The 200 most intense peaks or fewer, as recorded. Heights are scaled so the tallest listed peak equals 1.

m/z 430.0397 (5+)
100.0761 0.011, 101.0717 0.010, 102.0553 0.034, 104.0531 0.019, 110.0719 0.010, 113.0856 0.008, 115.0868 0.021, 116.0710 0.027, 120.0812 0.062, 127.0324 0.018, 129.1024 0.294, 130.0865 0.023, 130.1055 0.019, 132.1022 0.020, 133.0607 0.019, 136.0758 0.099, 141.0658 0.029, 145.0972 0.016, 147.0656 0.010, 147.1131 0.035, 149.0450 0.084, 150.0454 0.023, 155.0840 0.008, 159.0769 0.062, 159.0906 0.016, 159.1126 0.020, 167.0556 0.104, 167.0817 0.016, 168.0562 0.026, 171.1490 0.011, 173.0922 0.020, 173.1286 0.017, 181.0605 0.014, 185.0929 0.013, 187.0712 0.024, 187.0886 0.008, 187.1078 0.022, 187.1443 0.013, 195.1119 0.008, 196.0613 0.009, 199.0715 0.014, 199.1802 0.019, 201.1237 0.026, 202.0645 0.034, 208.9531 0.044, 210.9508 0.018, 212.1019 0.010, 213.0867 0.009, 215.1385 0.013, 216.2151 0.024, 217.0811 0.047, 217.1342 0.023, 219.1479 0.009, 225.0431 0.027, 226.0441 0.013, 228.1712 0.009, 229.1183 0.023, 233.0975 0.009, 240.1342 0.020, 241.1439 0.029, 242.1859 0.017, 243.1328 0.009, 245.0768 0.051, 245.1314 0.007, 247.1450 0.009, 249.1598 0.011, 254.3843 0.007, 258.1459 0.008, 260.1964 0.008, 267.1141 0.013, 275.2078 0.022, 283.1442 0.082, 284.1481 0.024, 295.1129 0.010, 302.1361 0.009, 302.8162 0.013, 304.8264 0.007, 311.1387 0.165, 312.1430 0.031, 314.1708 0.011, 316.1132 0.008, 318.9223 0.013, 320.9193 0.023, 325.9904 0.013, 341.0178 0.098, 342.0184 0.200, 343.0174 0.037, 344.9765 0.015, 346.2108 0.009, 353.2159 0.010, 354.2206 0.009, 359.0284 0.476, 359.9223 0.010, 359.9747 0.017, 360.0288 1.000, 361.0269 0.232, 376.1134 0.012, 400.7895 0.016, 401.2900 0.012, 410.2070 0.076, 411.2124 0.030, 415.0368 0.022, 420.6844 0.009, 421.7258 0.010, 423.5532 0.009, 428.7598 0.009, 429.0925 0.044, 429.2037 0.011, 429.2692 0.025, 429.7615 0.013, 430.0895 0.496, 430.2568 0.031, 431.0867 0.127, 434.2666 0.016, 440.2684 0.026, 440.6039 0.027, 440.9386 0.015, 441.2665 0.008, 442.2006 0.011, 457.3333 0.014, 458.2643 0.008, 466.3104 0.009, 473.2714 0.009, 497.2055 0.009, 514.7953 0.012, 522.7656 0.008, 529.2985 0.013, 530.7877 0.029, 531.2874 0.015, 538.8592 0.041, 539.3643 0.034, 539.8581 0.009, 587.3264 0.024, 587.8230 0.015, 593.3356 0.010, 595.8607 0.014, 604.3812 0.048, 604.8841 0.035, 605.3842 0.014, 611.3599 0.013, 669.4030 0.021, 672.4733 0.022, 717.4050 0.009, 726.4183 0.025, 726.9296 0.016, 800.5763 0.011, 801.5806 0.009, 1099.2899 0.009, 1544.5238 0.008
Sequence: YFVVDADEMYLKGKLVKK
ID confidence: almost certain
Mods: none
Formula: C101H160N22O27S
Monoisotopic mass: 2145.1544 Da
Precursor mass error: +3.6 ppm
Bonds covered: 10 of 17
Order taken from the database: Y1-F2, V4-A6, D7-E8, G13-V16
Fragment assignments: 147.1131 (y1); 275.2078 (y2); 672.4733 (y6); 800.5763 (y7); 400.7895 (y7^2+); 457.3333 (y8^2+); 538.8592 (y9^2+); 604.3812 (y10^2+); 726.4183 (y12^2+); 311.1387 (b2); 410.2070 (b3); 129.1024 (y1-18); 130.0865 (y1-17); 717.4050 (y12-18^2+); 283.1442 (a2); 102.0553 (E immonium); 104.0531 (M immonium); 120.0812 (F immonium); 136.0758 (Y immonium); 130.1055 (y1-18 13C); 284.1481 (a2 13C); 312.1430 (b2 13C); 401.2900 (y7^2+ 13C); 411.2124 (b3 13C); 539.3643 (y9^2+ 13C); 604.8841 (y10^2+ 13C); 605.3842 (y10^2+ 13C2); 801.5806 (y7 13C)

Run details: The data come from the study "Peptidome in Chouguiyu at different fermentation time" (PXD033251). Organism of origin: Siniperca chuatsi. Fish homogenised in 0.01 M HCl, ethanol precipitation of protein, desalting, lyophilisation, Oasis HLB and MCX cleanup; Easy-nLC 1200 C18 90 min gradient, Q Exactive HF-X positive mode, m/z 350-1500, data-dependent top-20 MS/MS. No protease step here; the peptides were measured undigested. Fragmentation = HCD.